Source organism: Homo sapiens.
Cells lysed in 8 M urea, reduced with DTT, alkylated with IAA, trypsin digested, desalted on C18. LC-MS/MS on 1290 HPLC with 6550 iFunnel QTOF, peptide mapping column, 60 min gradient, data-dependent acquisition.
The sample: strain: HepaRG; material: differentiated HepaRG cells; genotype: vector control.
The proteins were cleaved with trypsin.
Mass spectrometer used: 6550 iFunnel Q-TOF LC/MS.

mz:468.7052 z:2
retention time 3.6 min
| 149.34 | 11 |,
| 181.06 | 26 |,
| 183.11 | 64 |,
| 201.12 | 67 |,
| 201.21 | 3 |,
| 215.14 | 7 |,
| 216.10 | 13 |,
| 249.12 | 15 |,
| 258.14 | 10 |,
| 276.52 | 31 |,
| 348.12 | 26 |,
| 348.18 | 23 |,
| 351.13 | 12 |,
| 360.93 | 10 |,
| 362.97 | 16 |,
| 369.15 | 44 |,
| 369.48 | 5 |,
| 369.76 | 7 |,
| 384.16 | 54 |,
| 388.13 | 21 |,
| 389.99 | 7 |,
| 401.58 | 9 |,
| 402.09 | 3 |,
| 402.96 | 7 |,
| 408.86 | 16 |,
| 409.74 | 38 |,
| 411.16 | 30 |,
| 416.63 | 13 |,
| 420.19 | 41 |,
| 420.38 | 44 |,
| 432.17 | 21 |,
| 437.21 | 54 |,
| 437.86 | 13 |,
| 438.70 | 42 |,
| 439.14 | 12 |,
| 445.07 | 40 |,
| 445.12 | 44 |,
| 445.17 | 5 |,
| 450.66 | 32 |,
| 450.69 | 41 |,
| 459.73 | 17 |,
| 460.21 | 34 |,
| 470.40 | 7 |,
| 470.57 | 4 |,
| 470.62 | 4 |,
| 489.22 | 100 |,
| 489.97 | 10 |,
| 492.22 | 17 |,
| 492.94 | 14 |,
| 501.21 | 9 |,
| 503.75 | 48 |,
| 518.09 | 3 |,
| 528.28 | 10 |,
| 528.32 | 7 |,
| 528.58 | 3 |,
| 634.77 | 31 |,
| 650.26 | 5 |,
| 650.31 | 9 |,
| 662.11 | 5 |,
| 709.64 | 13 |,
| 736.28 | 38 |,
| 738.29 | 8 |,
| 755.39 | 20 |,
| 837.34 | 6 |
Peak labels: 489.22 y4; 736.28 y6; 837.34 y7; 201.12 b2; 183.11 b2-H2O
Proposed peptide: VTSC[Carbamidomethyl]PGC[Carbamidomethyl]R (prob. 90%)
Modifications: carbamidomethylation on C4 and carbamidomethylation on C7
Mass error: +0.6 ppm
Share of listed intensity explained: 20%
Backbone bonds with an ion: 3 of 7
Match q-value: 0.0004
Taxon: Homo sapiens
Residues whose order the peaks leave open: S3-C4, P5-R8